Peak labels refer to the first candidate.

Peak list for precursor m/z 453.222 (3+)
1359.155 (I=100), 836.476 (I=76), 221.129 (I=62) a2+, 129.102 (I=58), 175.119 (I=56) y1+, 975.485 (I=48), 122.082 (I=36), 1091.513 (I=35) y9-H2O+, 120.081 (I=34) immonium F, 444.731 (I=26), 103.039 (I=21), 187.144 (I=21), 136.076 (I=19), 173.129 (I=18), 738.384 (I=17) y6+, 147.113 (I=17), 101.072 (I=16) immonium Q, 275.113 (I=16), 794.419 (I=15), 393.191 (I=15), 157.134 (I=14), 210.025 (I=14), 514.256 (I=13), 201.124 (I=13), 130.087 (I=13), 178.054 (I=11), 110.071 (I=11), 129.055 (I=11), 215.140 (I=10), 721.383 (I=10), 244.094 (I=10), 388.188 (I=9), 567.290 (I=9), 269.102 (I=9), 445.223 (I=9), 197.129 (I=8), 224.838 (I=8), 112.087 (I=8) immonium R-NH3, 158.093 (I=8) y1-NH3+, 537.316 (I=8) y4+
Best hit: TFQDQSNSFKR
Chance of being right: 90%
Modifications: none; Molecular formula: C58H88N18O20; Intensity explained: 27%; Bonds covered: 3 of 10

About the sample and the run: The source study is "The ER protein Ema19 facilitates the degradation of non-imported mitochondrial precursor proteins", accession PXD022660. The study covers Chlamydomonas reinhardtii and Saccharomyces cerevisiae. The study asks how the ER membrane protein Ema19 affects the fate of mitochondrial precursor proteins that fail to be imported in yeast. Sample conditions: material: cell lysate; medium: full medium with 2% glucose; extract: GFP-Trap co-immunoprecipitation, on-bead tryptic digest. Proteolysis was carried out with trypsin. The data come from Q Exactive HF. Processing: isotope clusters collapsed and converted to charge 1; other peaks left as measured.